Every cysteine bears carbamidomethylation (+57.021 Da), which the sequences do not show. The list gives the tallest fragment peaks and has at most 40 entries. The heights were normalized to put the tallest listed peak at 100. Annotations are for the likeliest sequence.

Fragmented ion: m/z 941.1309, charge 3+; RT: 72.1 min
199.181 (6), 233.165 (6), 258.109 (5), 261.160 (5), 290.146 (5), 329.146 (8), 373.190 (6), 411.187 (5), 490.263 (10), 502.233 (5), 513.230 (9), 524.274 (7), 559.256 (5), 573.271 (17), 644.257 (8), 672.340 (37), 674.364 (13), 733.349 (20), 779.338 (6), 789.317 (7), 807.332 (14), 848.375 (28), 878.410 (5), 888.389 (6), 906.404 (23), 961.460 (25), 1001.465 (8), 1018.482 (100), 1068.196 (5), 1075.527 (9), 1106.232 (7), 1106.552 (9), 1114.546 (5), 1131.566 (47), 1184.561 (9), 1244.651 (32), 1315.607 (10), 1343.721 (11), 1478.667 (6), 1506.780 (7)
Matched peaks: 258.11 (internal QE) | 290.15 (y2) | 329.15 (internal QEA) | 373.19 (b3) | 490.26 (y4) | 502.23 (b4) | 513.23 (internal PEGTGA) | 573.27 (b5) | 672.34 (b6) | 733.35 (y6) | 848.38 (y7) | 961.46 (y8) | 1018.48 (y9) | 1075.53 (y20++) | 1114.55 (y10-NH3) | 1131.57 (y10) | 1184.56 (b12) | 1244.65 (y11) | 1315.61 (b13) | 1343.72 (y12) | 1478.67 (b14) | 1506.78 (y13)
Proposed peptides:
#1 LMQEAVPEGTGAMYVIIGLDNESIDR | 0.99
Elemental formula: C121H197N31O42S2
Monoisotopic mass: 2820.3674 Da
Backbone bonds with an ion: 15 of 25
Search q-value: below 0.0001
From protein: Malonyl CoA-acyl carrier protein transacylase (fabD, A0A6L9JHP6)
Observed mass: 2820.371 Da
Residues the ladder does not order: L1-Q3, P7-A12, N21-E22, S23-I24, D25-R26

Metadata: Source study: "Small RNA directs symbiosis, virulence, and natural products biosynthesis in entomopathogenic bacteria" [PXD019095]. Sample: Photorhabdus laumondii. Protease for the digest: trypsin. Source instrument: Q Exactive.